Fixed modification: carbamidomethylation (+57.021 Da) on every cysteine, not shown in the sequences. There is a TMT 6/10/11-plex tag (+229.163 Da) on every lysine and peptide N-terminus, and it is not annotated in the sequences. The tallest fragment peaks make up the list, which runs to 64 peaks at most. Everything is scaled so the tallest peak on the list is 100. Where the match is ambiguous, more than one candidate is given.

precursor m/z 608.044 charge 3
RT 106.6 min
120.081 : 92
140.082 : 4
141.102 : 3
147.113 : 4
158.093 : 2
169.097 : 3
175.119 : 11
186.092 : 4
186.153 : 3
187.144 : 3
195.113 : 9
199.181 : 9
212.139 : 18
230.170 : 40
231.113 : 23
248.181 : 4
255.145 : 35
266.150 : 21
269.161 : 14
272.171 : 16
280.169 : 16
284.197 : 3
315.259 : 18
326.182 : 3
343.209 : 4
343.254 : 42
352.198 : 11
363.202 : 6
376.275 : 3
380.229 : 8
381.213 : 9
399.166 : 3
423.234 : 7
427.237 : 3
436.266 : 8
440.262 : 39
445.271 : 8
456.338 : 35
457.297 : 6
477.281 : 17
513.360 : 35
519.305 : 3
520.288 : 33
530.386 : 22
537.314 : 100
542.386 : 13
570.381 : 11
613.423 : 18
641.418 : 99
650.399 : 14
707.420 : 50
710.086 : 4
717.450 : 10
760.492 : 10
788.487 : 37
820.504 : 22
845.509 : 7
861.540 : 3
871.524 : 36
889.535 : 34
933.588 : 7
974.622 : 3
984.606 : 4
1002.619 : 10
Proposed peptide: LLGQFTLIGIPPAPR
How sure: 0.99
PTMs: only the fixed ones | Elemental formula: C84[13C]4H145N20[15N]O20 | Backbone bonds with an ion: 14 of 14 | Observed mass: 1821.110 Da
Assigned peaks:
120.081 : 92 <imm F>
140.082 : 4 <?>
141.102 : 3 <int(PA-CO)>
147.113 : 4 <?>
158.093 : 2 <y1-NH3>
169.097 : 3 <int(PA)>
175.119 : 11 <y1>
186.092 : 4 <?>
186.153 : 3 <?>
187.144 : 3 <?>
195.113 : 9 <int(PP)>
199.181 : 9 <?>
212.139 : 18 <?>
230.170 : 40 <tag ion>
231.113 : 23 <?>
248.181 : 4 <?>
255.145 : 35 <y2-NH3>
266.150 : 21 <int(PPA)>
269.161 : 14 <y5++>
272.171 : 16 <y2>
280.169 : 16 <?>
284.197 : 3 <int(LIG)>
315.259 : 18 <a1>
326.182 : 3 <y3-NH3>
343.209 : 4 <y3>
343.254 : 42 <b1>
352.198 : 11 <?>
363.202 : 6 <int(PPAP)>
376.275 : 3 <?>
380.229 : 8 <?>
381.213 : 9 <?>
399.166 : 3 <?>
423.234 : 7 <y4-NH3>
427.237 : 3 <?>
436.266 : 8 <?>
440.262 : 39 <y4>
445.271 : 8 <?>
456.338 : 35 <b2>
457.297 : 6 <?>
477.281 : 17 <?>
513.360 : 35 <b3>
519.305 : 3 <?>
520.288 : 33 <y5-NH3>
530.386 : 22 <?>
537.314 : 100 <y5>
542.386 : 13 <?>
570.381 : 11 <?>
613.423 : 18 <a4>
641.418 : 99 <b4>
650.399 : 14 <y6>
707.420 : 50 <y7>
710.086 : 4 <?>
717.450 : 10 <?>
760.492 : 10 <a5>
788.487 : 37 <b5>
820.504 : 22 <y8>
845.509 : 7 <?>
861.540 : 3 <a6>
871.524 : 36 <b6-H2O>
889.535 : 34 <b6>
933.588 : 7 <y9>
974.622 : 3 <a7>
984.606 : 4 <b7-H2O>
1002.619 : 10 <b7>

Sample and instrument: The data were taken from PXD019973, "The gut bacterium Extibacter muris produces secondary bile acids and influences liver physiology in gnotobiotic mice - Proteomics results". Species: Mus musculus. Liver lysed in urea/CHAPS buffer, desalted, TMT-10-plex labelled; nano-UPLC (C18, 150 min gradient) on Q Exactive HF; search against mouse UniProt in ProteomeDiscoverer 2.2. Sample details: material: liver. For digestion, trypsin was used. Recorded on Q Exactive HF.